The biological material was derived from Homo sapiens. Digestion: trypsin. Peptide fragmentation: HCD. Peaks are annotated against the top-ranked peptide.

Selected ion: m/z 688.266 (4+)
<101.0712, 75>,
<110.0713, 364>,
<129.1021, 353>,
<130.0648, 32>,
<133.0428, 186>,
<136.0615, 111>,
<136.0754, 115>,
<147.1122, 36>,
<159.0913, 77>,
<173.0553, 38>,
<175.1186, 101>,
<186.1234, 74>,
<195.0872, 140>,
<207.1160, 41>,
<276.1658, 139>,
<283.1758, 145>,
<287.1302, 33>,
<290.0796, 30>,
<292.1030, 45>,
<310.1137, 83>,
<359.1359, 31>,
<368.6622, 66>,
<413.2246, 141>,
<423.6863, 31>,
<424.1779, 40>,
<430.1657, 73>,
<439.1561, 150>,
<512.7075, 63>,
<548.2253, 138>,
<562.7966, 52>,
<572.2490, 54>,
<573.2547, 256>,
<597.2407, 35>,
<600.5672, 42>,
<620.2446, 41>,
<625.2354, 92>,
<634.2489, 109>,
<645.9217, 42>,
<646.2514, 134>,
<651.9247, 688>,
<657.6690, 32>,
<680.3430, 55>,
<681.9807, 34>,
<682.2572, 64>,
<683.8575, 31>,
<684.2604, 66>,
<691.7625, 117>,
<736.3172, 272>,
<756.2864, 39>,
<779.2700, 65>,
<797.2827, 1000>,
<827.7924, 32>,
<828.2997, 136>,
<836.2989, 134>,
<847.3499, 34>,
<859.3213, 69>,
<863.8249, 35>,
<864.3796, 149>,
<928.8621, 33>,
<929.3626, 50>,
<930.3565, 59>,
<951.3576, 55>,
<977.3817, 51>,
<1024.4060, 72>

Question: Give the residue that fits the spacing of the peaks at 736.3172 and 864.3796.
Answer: The two peaks differ by 128.0624; this matches glutamine (Q), residue mass 128.0586.

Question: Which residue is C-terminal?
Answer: Arginine, R.

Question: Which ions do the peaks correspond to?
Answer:
101.0712,imm(Q)
110.0713,imm(H)
133.0428,imm(C(cam))
136.0754,imm(Y)
159.0913,imm(W)
173.0553,internal GD
175.1186,y1
186.1234,internal GK
195.0872,b2
207.1160,y3^2
276.1658,y2
283.1758,internal PGK
287.1302,y4^2
290.0796,internal C(cam)E
292.1030,b3-H2O
310.1137,b3
359.1359,internal WGD
368.6622,y5^2
413.2246,y3
423.6863,y6-H2O^2
424.1779,y6-NH3^2
439.1561,b4
512.7075,y7^2
548.2253,y8^2
572.2490,internal PGKC(cam)E
573.2547,y4
597.2407,a5
600.5672,y14^3
620.2446,b11^2
625.2354,b5
634.2489,y10^2
651.9247,y16^3
682.2572,b6
691.7625,y11^2
736.3172,y5
756.2864,y12^2
779.2700,b7-H2O
797.2827,b7
827.7924,y13-NH3^2
828.2997,b15^2
836.2989,y13^2
847.3499,y6-NH3
863.8249,b16^2
864.3796,y6
928.8621,y15^2
929.3626,y15^2 iso1
951.3576,b9
977.3817,y16^2
1024.4060,y7

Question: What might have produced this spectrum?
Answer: HGDEWGDPGKC(cam)EN(deam)GDAC(cam)QYC(cam)HTR
Match confidence: 0.99

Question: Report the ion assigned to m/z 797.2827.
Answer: It is b7 at m/z 797.2827: the first 7 residues (HGDEWGD), charge 1+.

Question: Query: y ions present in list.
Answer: y1, y2, y3, y4, y5, y6, y7, y8, y10, y11, y12, y13, y14, y15 and y16.